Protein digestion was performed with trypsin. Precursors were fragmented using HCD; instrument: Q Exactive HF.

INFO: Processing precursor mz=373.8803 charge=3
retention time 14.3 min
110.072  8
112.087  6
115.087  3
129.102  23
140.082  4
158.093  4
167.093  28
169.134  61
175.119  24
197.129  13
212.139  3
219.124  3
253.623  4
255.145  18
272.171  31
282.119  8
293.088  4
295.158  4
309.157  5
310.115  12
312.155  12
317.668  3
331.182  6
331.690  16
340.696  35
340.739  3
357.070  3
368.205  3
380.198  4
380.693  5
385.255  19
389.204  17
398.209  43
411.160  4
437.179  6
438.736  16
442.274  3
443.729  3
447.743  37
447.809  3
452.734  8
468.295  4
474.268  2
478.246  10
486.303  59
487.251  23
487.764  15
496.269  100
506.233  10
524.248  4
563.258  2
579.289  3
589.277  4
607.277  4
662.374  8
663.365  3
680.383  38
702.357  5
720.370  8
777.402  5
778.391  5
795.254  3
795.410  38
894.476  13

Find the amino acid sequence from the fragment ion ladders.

The uncharged mass of the precursor at m/z 373.8803 (3+) is 1118.619 Da.

y-ion series, C-terminus onward, starting at 19.018 (water plus a proton):
y1 175.119: +156.101 = R
y2 272.171: +97.052 = P
y3 385.255: +113.084 = L/I
y4 486.303: +101.048 = T
y5 680.383: +194.080 = H(+57.02)
y6 795.410: +115.027 = D
y7 894.476: +99.066 = V
From: last y ion; to: whole peptide (MH+); difference: 225.15 = a gap consistent with K + P

These singly charged ions give only part of the sequence: (225.15 Da)VDH(cam)TLPR. Read L as L or I.

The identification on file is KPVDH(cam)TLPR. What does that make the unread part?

- KP: calculated 225.148, observed 225.15
Its calculated mass is 1118.620 Da, and the precursor gives 1118.619.

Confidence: probable, 90%
Fragment matches: 110.07: H immonium | 112.09: R-NH3 immonium | 158.09: y1-NH3 | 169.13: internal PV-CO | 175.12: y1 | 197.13: internal PV | 255.15: y2-NH3 | 272.17: y2 | 282.12: internal DH(cam)-CO | 309.16: b5-NH3++ | 310.12: internal DH(cam) | 312.16: internal PVD | 317.67: b5++ | 331.18: y8+++ | 331.69: y5-H2O++ | 340.70: y5++ | 368.21: precursor-NH3+++ | 385.26: y3 | 389.20: y6-H2O++ | 398.21: y6++ | 411.16: internal DH(cam)T | 438.74: y7-H2O++ | 447.74: y7++ | 468.30: y4-H2O | 486.30: y4 | 496.27: y8++ | 506.23: internal PVDH(cam) | 524.25: internal DH(cam)TL | 662.37: y5-H2O | 680.38: y5 | 720.37: internal PVDH(cam)TL | 777.40: y6-H2O | 778.39: y6-NH3 | 795.41: y6 | 894.48: y7